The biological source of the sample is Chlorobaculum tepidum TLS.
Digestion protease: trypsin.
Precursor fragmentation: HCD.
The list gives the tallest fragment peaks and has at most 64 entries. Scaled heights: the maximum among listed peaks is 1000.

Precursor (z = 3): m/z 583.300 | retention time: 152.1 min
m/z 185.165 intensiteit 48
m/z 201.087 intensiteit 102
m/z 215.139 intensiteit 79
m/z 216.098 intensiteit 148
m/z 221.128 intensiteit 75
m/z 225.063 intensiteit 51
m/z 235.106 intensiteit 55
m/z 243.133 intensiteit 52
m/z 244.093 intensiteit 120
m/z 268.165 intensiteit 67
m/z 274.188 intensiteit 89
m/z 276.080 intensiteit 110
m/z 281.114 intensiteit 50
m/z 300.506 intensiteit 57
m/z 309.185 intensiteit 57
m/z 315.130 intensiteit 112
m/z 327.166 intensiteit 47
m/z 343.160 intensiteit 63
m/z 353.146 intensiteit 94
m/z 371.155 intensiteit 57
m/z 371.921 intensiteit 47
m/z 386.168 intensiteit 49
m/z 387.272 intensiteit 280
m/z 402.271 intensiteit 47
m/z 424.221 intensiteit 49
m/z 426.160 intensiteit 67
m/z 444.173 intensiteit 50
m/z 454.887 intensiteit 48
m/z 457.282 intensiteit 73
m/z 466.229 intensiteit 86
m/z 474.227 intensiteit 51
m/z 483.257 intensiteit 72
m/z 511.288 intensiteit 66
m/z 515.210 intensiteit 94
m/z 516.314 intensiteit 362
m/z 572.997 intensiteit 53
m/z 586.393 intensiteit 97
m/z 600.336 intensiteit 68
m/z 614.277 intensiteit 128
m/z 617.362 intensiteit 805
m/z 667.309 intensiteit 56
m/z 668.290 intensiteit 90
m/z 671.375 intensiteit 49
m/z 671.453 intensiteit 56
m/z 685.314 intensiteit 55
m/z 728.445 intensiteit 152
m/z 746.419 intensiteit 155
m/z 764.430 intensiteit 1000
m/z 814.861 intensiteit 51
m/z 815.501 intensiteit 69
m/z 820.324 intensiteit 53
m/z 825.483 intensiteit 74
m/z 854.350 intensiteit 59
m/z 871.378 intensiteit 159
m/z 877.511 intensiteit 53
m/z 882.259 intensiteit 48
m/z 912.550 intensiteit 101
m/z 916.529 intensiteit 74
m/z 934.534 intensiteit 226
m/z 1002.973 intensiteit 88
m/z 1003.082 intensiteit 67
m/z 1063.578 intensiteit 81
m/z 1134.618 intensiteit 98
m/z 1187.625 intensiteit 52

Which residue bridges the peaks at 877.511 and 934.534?
They sit 57.023 apart, and that matches glycine (G) (residue mass 57.021).

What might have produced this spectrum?
VAENEAAEGLFTELVR (confident)

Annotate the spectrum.
274.188 = y2, 387.272 = y3, 516.314 = y4, 617.362 = y5, 309.185 = y5^2, 764.430 = y6, 877.511 = y7, 934.534 = y8, 1063.578 = y9, 1134.618 = y10, 614.277 = b6, 685.314 = b7, 871.378 = b9, 600.336 = y5-NH3, 746.419 = y6-H2O, 916.529 = y8-H2O, 667.309 = b7-H2O, 668.290 = b7-NH3, 854.350 = b9-NH3, 201.087 = int AE, 215.139 = int EL-CO, 216.098 = int EN-CO, 243.133 = int EL, 244.093 = int EN, 315.130 = int AEN, 386.168 = int NEAA, 444.173 = int AENE

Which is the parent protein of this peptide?
Light-independent protochlorophyllide reductase subunit B (bchB, Q9F715), residues 127 to 142.

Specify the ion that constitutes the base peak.
Ion: y6. m/z: 764.430. Corresponds to the last 6 residues (FTELVR), charge 1+.